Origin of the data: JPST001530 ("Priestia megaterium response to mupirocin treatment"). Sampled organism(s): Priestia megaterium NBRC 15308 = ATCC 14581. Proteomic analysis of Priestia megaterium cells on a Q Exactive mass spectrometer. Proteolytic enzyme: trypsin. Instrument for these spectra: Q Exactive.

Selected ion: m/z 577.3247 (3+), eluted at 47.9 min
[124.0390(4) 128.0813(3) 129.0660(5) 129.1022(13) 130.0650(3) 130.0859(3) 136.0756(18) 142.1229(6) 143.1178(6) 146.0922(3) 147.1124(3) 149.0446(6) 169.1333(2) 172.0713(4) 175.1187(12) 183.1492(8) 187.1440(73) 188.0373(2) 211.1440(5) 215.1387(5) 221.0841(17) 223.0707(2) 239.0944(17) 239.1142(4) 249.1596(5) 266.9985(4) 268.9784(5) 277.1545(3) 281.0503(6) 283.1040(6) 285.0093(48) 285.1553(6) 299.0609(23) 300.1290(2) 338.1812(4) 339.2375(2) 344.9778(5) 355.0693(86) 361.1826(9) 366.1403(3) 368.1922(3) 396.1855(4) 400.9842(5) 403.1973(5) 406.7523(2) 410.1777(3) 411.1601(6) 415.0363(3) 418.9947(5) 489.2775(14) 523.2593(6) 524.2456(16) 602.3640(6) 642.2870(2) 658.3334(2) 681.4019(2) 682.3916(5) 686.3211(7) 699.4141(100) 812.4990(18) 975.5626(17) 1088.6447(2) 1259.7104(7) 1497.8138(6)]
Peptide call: TIQQGNLYIPIKGER (confident)
Molecular formula: C77H128N22O23; Monoisotopic mass: 1728.9523 Da; Mass error: +0.0 ppm; Share of listed intensity explained: 48%; Backbone bonds with an ion: 10 of 14; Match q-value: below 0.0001; Measured neutral mass: 1728.952 Da; Order taken from the database: T1-I2, G5-N6, G13-E14
Matched peaks:
y6	699.4141
a2	187.1440
y7	812.4990
immonium Y	136.0756
y8	975.5626
y4	489.2775
y1	175.1187
y3	361.1826
IP-CO internal	183.1492
y11	1259.7104
y5	602.3640
GNL internal	285.1553
y13-H2O	1497.8138
b2	215.1387
LY-CO internal	249.1596
y6-NH3	682.3916
IP internal	211.1440
GN internal	172.0713
LY internal	277.1545
PIK internal	339.2375
QGN internal	300.1290
y9	1088.6447
y7++	406.7523
y6-H2O	681.4019